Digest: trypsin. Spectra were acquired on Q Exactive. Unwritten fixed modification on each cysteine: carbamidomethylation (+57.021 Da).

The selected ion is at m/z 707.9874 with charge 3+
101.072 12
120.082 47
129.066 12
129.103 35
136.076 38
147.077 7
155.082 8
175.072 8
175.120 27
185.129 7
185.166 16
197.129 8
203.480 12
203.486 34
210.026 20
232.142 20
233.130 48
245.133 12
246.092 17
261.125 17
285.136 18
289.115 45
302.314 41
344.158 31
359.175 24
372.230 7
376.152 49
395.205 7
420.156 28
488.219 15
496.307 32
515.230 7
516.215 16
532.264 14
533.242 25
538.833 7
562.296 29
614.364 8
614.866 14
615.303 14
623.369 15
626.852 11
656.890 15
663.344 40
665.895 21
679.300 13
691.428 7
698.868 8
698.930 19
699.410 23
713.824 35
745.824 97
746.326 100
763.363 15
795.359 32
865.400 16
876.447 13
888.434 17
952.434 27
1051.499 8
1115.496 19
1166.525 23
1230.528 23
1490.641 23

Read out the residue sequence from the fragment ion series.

Precursor m/z = 707.9874, charge = 3+, neutral mass = 2120.940 Da.

Series: y; read from: C-terminus; start: water plus a proton (19.018):
y1 175.120: +156.102 = R
y2 232.142: +57.022 = G
y3 395.205: +163.063 = Y
y4 532.264: +137.059 = H
y5 679.300: +147.036 = M(+15.99)
y7 865.400: +186.100 = a gap that may be S + V (this step gives no order)
y8 952.434: +87.034 = S
y9 1115.496: +163.062 = Y
y10 1230.528: +115.032 = D
y12 1490.641: +260.113 = a gap that may be L/I + M(+15.99), or P + Y (this step gives no order)
From the final y ion to the whole peptide (MH+): 631.31 = a stretch that the mass alone does not identify

b series, N-terminal residue first, counted from a proton (1.007):
b2 175.072: +174.065 = a gap consistent with S + S
b3 289.115: +114.043 = N
b4 420.156: +131.041 = M
b5 533.242: +113.086 = L/I

Joining the ladders at b 533.242 and y 1490.641: 99.07 = V

What the steps support is {174.065}NMLV{260.113}DYS{186.100}M[Oxidation]HYGR; they leave the rest open. L is written for L/I.

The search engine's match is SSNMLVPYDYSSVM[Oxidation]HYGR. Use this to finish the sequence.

- SS: calculated 174.064, observed 174.065
- PY: calculated 260.116, observed 260.113
- SV: calculated 186.100, observed 186.100
Whole peptide: calculated 2120.930 Da, measured 2120.940.

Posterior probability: 99%
Fragment matches: 175.120 y1, 232.142 y2, 395.205 y3, 532.264 y4, 679.300 y5, 865.400 y7, 952.434 y8, 1115.496 y9, 1230.528 y10, 1490.641 y12, 745.824 y12(2+), 795.359 y13(2+), 175.072 b2, 289.115 b3, 420.156 b4, 533.242 b5, 615.303 y5-CH4SO, 888.434 y8-CH4SO, 1051.499 y9-CH4SO, 1166.525 y10-CH4SO, 713.824 y12-CH4SO(2+), 763.363 y13-CH4SO(2+), 515.230 b5-H2O, 516.215 b5-NH3, 147.077 a2, 359.175 internal NML, 376.152 internal PYD, 136.076 immonium Y, 746.326 y12(2+) iso1